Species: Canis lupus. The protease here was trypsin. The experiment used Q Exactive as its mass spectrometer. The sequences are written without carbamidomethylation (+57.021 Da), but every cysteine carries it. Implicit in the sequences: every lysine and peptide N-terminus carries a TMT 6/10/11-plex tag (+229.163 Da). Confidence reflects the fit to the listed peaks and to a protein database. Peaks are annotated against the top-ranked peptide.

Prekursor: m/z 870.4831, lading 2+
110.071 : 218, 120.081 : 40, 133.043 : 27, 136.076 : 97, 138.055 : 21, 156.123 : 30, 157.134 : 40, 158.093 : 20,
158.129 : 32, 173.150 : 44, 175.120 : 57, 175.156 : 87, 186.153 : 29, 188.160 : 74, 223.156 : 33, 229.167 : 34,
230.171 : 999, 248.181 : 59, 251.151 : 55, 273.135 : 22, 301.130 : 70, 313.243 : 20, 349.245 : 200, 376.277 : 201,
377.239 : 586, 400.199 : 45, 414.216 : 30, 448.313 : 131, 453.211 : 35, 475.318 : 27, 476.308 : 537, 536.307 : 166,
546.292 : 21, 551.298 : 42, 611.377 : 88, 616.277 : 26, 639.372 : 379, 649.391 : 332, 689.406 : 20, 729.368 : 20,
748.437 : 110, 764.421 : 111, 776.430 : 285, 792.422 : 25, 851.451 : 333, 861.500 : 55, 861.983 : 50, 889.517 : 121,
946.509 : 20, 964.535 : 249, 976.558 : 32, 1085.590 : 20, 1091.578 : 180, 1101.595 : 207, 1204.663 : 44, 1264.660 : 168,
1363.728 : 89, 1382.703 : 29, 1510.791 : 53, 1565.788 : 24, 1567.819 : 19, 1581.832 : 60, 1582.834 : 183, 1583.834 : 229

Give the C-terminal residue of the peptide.
It is lysine (K).

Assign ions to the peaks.
ion	m/z
y1 +K	376.277
y2 +C	536.307
y3 +L	649.391
y4 +D	764.421
y5 +S	851.451
y6 +L	964.535
y7 +H	1101.595
y7^2	551.298
y8 +Y	1264.660
y9 +V	1363.728
b1 +F	377.239
b2 +V	476.308
b3 +Y	639.372
b4 +H	776.430
b5 +L	889.517
b6 +S	976.558
b7 +D	1091.578
b7^2	546.292
b8 +L	1204.663
a1	349.245
a2	448.313
a3	611.377
a4	748.437
HL-28 internal	223.156
HL internal	251.151
YH-28 internal	273.135
YH internal	301.130
VYH internal	400.199
YHL internal	414.216
HLSD internal	453.211
imm H	110.071
imm F	120.081
imm C(cam)	133.043
imm Y	136.076
cleaved tag	230.171

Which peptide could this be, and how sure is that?
FVYHLSDLCK
How sure: 0.99
Could also be: nothing close

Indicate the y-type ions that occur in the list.
y1, y2, y3, y4, y5, y6, y7, y8 and y9.

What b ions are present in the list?
b1, b2, b3, b4, b5, b6, b7 and b8.